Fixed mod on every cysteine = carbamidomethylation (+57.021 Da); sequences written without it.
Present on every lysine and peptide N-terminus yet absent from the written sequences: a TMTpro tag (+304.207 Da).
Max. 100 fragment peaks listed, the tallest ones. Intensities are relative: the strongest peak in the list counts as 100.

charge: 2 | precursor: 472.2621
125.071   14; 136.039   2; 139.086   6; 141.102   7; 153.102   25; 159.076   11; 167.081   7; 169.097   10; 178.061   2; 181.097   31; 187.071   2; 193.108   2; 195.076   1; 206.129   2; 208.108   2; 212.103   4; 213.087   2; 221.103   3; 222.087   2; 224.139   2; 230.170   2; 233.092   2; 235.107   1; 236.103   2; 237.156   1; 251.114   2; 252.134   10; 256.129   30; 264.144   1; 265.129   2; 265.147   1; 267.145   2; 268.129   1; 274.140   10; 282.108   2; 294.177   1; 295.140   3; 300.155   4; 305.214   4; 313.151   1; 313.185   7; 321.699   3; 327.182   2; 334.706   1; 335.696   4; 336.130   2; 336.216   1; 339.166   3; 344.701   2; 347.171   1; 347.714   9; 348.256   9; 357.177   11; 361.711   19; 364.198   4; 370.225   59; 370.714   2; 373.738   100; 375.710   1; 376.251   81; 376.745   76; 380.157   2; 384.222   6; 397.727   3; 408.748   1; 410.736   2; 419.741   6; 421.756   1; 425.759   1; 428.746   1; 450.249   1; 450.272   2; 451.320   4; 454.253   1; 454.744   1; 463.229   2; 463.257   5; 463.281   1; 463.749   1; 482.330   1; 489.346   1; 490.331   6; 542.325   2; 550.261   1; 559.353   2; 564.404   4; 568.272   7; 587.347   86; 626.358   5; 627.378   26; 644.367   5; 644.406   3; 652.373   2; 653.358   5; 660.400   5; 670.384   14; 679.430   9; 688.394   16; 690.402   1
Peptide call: APNGPSP - 0.45
Interpreted peaks: y3 300.155, intact tag 305.214, y4-H2O 339.166, a1 348.256, y4 357.177, b1 376.251, precursor-H2O++ 463.257, precursor-NH3++ 463.749, y6-H2O 550.261, a3 559.353, y6 568.272, b3 587.347, b4-H2O 626.358, b4 644.367

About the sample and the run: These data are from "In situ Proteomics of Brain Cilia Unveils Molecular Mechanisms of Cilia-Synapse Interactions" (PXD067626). Species: Mus musculus. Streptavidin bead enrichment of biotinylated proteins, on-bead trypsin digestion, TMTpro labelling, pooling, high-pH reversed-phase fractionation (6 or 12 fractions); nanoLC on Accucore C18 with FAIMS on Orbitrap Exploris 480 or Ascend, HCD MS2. Digestion: trypsin. Fragmented by HCD.